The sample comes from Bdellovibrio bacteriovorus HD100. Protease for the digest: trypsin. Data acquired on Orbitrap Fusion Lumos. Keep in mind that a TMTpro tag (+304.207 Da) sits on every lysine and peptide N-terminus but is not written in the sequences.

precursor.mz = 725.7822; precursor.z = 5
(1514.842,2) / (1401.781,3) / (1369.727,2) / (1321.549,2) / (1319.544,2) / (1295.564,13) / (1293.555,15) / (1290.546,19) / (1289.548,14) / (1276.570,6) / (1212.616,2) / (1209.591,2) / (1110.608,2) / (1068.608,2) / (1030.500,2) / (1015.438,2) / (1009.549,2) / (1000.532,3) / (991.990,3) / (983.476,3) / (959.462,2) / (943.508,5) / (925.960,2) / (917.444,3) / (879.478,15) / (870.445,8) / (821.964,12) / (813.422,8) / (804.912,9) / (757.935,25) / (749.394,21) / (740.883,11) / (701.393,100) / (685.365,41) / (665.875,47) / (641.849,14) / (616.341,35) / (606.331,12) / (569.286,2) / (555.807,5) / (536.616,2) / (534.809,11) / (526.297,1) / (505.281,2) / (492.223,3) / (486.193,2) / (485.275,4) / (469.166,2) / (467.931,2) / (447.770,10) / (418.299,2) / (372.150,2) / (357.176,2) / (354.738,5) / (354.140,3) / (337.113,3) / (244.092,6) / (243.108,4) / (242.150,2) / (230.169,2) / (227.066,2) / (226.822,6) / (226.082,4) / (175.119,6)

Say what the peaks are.
y1 at 175.119 | y3++ at 354.738 | y5++ at 447.770 | y6 at 1009.549 | y6++ at 505.281 | y7 at 1110.608 | y7++ at 555.807 | y8++ at 606.331 | y9++ at 641.849 | y10 at 1369.727 | y10++ at 685.365 | y11++ at 749.394 | y12++ at 813.422 | y13++ at 870.445 | y15++ at 991.990 | b1 at 418.299 | b5++ at 485.275 | b6 at 1068.608 | b6++ at 534.809 | b7++ at 616.341 | b8++ at 665.875 | b9 at 1401.781 | b9++ at 701.393 | b9+++ at 467.931 | b10++ at 757.935 | b11++ at 821.964 | b12++ at 879.478 | b13++ at 943.508 | b14++ at 1000.532 | y11-NH3++ at 740.883 | y12-NH3++ at 804.912 | y14-NH3++ at 925.960 | y15-NH3++ at 983.476 | b6-NH3++ at 526.297 | int. IQ at 242.150 | int. QN at 243.108 | int. QD at 244.092 | int. IQD at 357.176 | int. QDQ at 372.150 | int. QDQN at 486.193

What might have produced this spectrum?
IHREEVYVAIQDQNQQSATTDADKTR
Assignment confidence: almost certain

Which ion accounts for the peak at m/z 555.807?
It is y7++ at m/z 555.807: the last 7 residues (TDADKTR), charge 2+.

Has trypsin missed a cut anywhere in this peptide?
Yes, 2; the enzyme did not cut after R3 and K24.